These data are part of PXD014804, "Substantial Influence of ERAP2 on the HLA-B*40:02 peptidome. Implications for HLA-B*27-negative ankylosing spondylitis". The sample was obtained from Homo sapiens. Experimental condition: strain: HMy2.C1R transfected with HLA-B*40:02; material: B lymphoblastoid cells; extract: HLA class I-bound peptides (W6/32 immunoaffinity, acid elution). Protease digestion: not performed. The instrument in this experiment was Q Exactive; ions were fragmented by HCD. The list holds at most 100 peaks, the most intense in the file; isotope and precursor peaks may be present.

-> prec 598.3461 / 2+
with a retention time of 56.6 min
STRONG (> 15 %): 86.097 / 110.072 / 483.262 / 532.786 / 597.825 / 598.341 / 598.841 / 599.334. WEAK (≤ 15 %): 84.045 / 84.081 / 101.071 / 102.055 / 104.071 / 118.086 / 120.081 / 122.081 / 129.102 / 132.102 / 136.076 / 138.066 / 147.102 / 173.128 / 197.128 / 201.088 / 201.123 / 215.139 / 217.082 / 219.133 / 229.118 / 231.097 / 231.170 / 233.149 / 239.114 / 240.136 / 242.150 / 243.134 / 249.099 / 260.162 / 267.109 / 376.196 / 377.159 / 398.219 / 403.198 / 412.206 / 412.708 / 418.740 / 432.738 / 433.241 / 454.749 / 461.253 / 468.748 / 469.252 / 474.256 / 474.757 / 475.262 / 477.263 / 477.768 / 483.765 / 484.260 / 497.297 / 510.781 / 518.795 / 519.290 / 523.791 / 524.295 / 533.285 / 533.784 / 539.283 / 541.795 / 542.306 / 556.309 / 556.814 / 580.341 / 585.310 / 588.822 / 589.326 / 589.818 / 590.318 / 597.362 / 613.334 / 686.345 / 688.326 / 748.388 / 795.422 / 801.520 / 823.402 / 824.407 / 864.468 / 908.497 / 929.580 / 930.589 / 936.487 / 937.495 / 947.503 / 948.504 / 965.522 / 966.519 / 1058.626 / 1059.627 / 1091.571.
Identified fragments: 84.045 -> imm E-H2O; 86.097 -> imm L/I; 101.071 -> imm Q; 102.055 -> imm E; 110.072 -> imm H; 132.102 -> y1; 173.128 -> internal TV-CO; 197.128 -> internal IT-H2O; 201.123 -> internal TV; 215.139 -> internal IT; 231.170 -> y2; 239.114 -> a2; 249.099 -> b2-H2O; 267.109 -> b2; 376.196 -> b6^2; 377.159 -> b3-H2O; 432.738 -> b7^2; 433.241 -> b7^2+i; 474.256 -> b8-H2O^2; 474.757 -> b8-H2O^2+i; 475.262 -> b8-H2O^2+2i; 483.262 -> b8^2; 483.765 -> b8^2+i; 523.791 -> b9-H2O^2; 524.295 -> b9-H2O^2+i; 598.341 -> precursor^2; 598.841 -> precursor^2+i; 801.520 -> y7; 864.468 -> b7; 929.580 -> y8; 930.589 -> y8+i; 947.503 -> b8-H2O; 948.504 -> b8-H2O+i; 965.522 -> b8; 966.519 -> b8+i; 1058.626 -> y9; 1059.627 -> y9+i
Sequence: HEQSRIITVL, 0.99
Mods: none | Formula: C52H90N16O16 | Calculated mass: 1194.6721 Da | Matched intensity: 51% | Cleavages seen: 7 of 9 | Species: Homo sapiens | Precursor neutral mass: 1194.678 Da